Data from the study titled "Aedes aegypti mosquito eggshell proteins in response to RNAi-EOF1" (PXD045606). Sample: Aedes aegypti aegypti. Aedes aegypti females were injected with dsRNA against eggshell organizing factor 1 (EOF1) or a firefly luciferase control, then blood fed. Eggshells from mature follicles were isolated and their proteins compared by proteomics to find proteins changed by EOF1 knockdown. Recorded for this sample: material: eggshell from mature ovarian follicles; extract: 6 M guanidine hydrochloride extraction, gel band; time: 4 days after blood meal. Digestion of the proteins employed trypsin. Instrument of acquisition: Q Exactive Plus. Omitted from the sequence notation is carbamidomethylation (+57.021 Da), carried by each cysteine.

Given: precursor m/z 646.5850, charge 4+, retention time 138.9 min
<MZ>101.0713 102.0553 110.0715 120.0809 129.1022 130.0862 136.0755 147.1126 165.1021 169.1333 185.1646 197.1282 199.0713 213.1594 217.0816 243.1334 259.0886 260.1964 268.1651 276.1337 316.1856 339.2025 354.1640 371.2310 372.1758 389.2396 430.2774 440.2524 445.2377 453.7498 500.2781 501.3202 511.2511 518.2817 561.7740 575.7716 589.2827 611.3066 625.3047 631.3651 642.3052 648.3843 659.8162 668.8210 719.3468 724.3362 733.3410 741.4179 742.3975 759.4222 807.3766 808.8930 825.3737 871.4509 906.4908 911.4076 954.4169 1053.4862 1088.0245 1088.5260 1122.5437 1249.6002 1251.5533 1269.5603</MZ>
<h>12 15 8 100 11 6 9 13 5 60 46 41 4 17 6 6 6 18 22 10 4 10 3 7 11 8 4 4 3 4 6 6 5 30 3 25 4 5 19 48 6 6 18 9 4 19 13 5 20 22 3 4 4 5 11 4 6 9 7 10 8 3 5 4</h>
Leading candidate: LVPVAATSDIHEEVSEFQIEELK (0.90)
Calculated monoisotopic mass: 2582.3116 Da | Precursor error: -0.3 ppm | Species: Aedes aegypti | Neutral mass: 2582.311 Da
Interpreted peaks: 101.07 [imm. Q]; 102.06 [imm. E]; 110.07 [imm. H]; 120.08 [imm. F]; 129.10 [y1-H2O]; 130.09 [y1-NH3]; 147.11 [y1]; 169.13 [internal-VP-CO]; 185.16 [a2]; 197.13 [internal-VP]; 199.07 [internal-SE-H2O]; 213.16 [b2]; 217.08 [internal-SE]; 243.13 [internal-IE]; 260.20 [y2]; 268.17 [internal-PVA]; 276.13 [internal-FQ]; 316.19 [y5^2]; 339.20 [internal-PVAA]; 354.16 [internal-IEE-H2O]; 371.23 [y3-H2O]; 372.18 [internal-IEE]; 389.24 [y3]; 440.25 [internal-PVAAT]; 445.24 [y7-NH3^2]; 453.75 [y7^2]; 518.28 [y4]; 631.37 [y5]; 741.42 [y6-H2O]; 742.40 [y6-NH3]; 759.42 [y6]; 808.89 [y13^2]; 906.49 [y7]; 1088.02 [y19^2]; 1088.53 [y19^2 13C]